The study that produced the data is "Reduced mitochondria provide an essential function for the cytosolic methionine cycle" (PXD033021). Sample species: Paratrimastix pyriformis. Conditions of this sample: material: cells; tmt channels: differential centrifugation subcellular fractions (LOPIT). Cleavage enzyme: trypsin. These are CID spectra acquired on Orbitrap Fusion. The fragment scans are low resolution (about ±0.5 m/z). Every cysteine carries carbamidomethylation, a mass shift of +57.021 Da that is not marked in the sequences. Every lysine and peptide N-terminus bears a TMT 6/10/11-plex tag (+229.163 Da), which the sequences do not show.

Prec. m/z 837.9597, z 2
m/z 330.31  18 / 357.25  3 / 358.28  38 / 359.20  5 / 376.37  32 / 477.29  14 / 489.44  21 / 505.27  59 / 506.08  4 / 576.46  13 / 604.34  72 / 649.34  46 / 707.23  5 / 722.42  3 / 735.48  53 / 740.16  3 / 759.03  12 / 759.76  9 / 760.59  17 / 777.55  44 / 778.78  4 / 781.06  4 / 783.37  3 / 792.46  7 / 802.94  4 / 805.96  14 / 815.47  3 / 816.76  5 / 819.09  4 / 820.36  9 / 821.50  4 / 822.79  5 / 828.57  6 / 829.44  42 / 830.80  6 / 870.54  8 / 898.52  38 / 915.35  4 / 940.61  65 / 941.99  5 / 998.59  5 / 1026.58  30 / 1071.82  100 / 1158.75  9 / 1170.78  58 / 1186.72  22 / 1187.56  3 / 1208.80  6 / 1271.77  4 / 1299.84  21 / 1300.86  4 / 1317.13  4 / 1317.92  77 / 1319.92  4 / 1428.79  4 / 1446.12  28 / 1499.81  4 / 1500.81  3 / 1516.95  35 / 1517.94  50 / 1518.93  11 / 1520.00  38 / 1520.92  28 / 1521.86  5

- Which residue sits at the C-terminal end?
  Lysine (K)

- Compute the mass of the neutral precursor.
  The value is 1673.905 Da, the product of (m/z − 1.00728) and 2.

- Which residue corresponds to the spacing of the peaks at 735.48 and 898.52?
  Observed difference: 163.04. Matching residue: tyrosine (Y). Residue mass: 163.06.

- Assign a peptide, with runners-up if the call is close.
  * QFVMYQCLK 99%

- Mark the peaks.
  330.31 -> a1 | 358.28 -> b1 | 359.20 -> b1 13C | 376.37 -> y1 | 477.29 -> a2 | 489.44 -> y2 | 505.27 -> b2 | 506.08 -> b2 13C | 576.46 -> a3 | 604.34 -> b3 | 649.34 -> y3 | 735.48 -> b4 | 760.59 -> y4-NH3 | 777.55 -> y4 | 829.44 -> p-H2O 2+ | 870.54 -> a5 | 898.52 -> b5 | 940.61 -> y5 | 998.59 -> a6 | 1026.58 -> b6 | 1071.82 -> y6 | 1170.78 -> y7 | 1186.72 -> b7 | 1187.56 -> b7 13C | 1271.77 -> a8 | 1299.84 -> b8 | 1317.92 -> y8

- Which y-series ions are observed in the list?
  y1, y2, y3, y4, y5, y6, y7 and y8.

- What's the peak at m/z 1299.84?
  Peak m/z 1299.84 -> b8: the first 8 residues (QFVMYQCL), charge 1+.